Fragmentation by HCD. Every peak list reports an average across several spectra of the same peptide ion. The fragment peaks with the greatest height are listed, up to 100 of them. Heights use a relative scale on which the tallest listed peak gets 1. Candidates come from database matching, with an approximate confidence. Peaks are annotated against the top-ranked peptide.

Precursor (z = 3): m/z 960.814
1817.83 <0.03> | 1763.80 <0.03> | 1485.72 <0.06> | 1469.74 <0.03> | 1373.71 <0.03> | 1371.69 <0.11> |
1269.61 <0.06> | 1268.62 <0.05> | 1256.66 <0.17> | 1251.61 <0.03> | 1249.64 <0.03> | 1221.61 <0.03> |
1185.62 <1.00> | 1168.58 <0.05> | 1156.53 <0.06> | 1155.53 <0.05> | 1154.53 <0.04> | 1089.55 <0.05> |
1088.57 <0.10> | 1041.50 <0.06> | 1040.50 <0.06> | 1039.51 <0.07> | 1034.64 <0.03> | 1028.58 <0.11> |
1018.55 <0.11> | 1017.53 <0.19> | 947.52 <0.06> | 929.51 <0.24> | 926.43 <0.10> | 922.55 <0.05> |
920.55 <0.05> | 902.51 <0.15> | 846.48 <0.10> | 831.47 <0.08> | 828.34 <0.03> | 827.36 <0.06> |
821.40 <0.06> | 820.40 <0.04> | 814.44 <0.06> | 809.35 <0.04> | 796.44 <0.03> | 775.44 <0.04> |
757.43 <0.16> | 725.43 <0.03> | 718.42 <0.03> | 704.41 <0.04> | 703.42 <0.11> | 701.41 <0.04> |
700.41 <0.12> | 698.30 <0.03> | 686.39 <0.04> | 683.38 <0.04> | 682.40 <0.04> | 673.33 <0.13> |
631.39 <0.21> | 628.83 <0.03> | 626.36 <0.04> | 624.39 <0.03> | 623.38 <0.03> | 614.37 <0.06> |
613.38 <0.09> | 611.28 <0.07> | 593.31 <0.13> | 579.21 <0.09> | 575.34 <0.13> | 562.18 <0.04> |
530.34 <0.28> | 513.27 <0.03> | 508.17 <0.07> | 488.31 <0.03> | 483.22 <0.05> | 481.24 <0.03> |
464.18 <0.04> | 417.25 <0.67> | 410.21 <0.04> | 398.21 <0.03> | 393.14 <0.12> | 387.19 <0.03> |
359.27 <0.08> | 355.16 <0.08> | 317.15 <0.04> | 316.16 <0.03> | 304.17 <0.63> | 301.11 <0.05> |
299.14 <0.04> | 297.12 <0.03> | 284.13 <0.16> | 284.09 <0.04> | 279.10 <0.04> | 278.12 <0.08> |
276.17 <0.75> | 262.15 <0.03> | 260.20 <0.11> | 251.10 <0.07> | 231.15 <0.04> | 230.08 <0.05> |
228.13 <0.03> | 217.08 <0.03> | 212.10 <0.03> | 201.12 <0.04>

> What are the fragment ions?
260.20 is y2 +LK; 359.27 is y3 +V; 488.31 is y4 +E; 575.34 is y5 +S; 831.47 is y7 +QQ; 902.51 is y8 +A; 1017.53 is y9 +D; 1088.57 is y10 +A; 1185.62 is y11 +P; 593.31 is y11(2+); 1256.66 is y12 +A; 628.83 is y12(2+); 1371.69 is y13 +D; 1485.72 is y14 +N; 1763.80 is y16 +DY; 304.17 is b2 +(cam)-FV; 417.25 is b3 +L; 530.34 is b4 +L; 631.39 is b5 +T; 718.42 is b6 +S; 775.44 is b7 +G; 846.48 is b8 +A; 947.52 is b9 +T; 686.39 is y6-NH3; 814.44 is y7-NH3; 1817.83 is y17-NH3; 613.38 is b5-H2O; 700.41 is b6-H2O; 757.43 is b7-H2O; 929.51 is b9-H2O; 1028.58 is b10-H2O; 276.17 is a2; 201.12 is int(TV); 217.08 is int(SE); 230.08 is int(ND); 251.10 is int(DY-CO); 278.12 is int(YN); 279.10 is int(DY); 284.13 is int(DAP); 301.11 is int(NDA); 317.15 is int(TSGA); 355.16 is int(DAPA); 387.19 is int(TVAD); 393.14 is int(DYN); 464.18 is int(ADYN); 483.22 is int(PADAQ); 508.17 is int(DYND); 611.28 is int(PADAQQ); 701.41 is b6-H2O+i; 1018.55 is y9+i; 1089.55 is y10+i

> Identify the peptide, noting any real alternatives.
(cam)-FVLLTSGATVADYNDAPADAQQSEVLK
Confidence in the match: 99%
Lower-ranked matches: nothing close

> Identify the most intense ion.
The identity of the m/z 1185.62 peak is y11: the last 11 residues (PADAQQSEVLK), charge 1+.

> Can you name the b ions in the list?
b2, b3, b4, b5, b6, b7, b8 and b9.

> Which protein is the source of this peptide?
Isoleucine--tRNA ligase (ileS, P00956), residues 861 to 887.